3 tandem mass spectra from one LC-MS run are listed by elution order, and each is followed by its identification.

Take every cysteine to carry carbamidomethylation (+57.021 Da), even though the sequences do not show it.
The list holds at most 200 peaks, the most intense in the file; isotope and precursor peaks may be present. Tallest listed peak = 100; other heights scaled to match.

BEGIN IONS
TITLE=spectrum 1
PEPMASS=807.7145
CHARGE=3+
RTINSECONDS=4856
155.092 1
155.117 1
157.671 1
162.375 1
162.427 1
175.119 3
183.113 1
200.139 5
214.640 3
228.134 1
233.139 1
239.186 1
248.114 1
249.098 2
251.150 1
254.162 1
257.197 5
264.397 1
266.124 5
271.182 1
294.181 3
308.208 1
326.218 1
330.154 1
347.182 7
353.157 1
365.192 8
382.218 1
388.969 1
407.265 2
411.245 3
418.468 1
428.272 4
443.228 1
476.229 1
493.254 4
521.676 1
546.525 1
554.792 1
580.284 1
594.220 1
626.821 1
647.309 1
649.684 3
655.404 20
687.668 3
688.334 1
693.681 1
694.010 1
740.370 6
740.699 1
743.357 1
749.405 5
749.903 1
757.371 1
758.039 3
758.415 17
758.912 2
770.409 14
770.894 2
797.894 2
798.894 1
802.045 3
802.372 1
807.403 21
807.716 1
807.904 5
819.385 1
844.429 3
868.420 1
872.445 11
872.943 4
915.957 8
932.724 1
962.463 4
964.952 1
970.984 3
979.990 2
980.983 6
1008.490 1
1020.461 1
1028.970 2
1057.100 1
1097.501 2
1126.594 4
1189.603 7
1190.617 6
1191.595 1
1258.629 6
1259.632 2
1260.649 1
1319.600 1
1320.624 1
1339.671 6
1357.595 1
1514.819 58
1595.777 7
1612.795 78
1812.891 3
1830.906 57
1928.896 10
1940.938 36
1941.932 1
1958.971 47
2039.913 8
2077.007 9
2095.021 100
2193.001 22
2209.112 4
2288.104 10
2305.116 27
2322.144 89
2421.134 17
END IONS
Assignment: NLHQSGFSLSGS[+79.9663]QIDDNIPRR
Match confidence: good
Molecular formula: C98H158N33O37P
Monoisotopic mass: 2420.1234 Da
Share of listed intensity explained: 30%
Observed mass: 2420.122 Da
Peak identities: y17-H3PO4 = 1830.906, y18-H3PO4 = 1958.971, y5 = 655.404, prec = 2421.134, y16-H3PO4++ = 872.445, y17 = 1928.896, b3 = 365.192, y17-H3PO4++ = 915.957, y18-NH3 = 2039.913, b3-H2O = 347.182, y12-H3PO4 = 1339.671, a2 = 200.139, b4 = 493.254, y9 = 1126.594, y20-H3PO4 = 2209.112, y16-H3PO4++ 13C = 872.943, y3 = 428.272, prec-NH3+++ = 802.045, y1 = 175.119, y3++ = 214.640, y3-NH3 = 411.245, y18-H3PO4++ = 979.990, y18++ = 1028.970, y19++ = 1097.501, y7-NH3 = 868.420, y11-H3PO4++ = 626.821, prec+++ = 807.716, y7++ = 443.228, b4-NH3 = 476.229, b5 = 580.284, y14++ = 819.385, y9-H2O++ = 554.792, y18-NH3++ = 1020.461, y10++ = 647.309, internal HQS = 353.157, b2 = 228.134, y4++ = 271.182, y17++ = 964.952

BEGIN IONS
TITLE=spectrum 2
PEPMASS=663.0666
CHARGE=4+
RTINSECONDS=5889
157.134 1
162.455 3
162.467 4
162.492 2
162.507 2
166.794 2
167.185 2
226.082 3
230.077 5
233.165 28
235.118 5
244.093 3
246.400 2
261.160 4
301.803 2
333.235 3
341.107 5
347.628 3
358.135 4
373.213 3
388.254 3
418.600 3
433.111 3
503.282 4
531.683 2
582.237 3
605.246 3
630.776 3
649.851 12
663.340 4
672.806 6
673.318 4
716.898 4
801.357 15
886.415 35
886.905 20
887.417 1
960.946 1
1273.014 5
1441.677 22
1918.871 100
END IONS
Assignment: FIQDNIFGICPHMTDDNKDQLK
Match confidence: good
Molecular formula: C115H177N31O37S2
Monoisotopic mass: 2648.2363 Da
Share of listed intensity explained: 77%
Observed mass: 2648.237 Da
Peak identities: y16 = 1918.871, y15++ = 886.415, a2 = 233.165, y12 = 1441.677, b15-NH3++ = 886.905, y13++ = 801.357, y11++ = 672.806, internal PH = 235.118, internal DN = 230.077, internal QDN = 358.135, b2 = 261.160, y4 = 503.282, internal QD = 244.093, y6++ = 373.213, internal PHMTD = 582.237, y3 = 388.254

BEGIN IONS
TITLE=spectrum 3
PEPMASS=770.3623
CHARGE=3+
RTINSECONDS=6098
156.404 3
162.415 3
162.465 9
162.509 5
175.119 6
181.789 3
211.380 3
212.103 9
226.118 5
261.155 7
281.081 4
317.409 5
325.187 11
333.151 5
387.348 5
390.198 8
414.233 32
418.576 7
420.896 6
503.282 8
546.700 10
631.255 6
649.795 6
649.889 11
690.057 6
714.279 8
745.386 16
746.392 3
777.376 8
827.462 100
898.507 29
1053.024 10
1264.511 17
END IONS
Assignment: YGQDATNVGDEGGFAPNILENK
Match confidence: good
Molecular formula: C99H149N27O37
Monoisotopic mass: 2308.0608 Da
Share of listed intensity explained: 59%
Observed mass: 2308.065 Da
Peak identities: y7 = 827.462, y7++ = 414.233, y8 = 898.507, b13 = 1264.511, internal PNI = 325.187, internal PN = 212.103, y4 = 503.282, y3 = 390.198, y2 = 261.155

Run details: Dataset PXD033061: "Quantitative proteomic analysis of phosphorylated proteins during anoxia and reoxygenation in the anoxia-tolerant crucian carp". This one is from Carassius carassius. The sample: material: brain; extract: phosphopeptides (TiO2 enrichment). The proteins underwent trypsin digestion. Measurements were performed with Q Exactive as the instrument.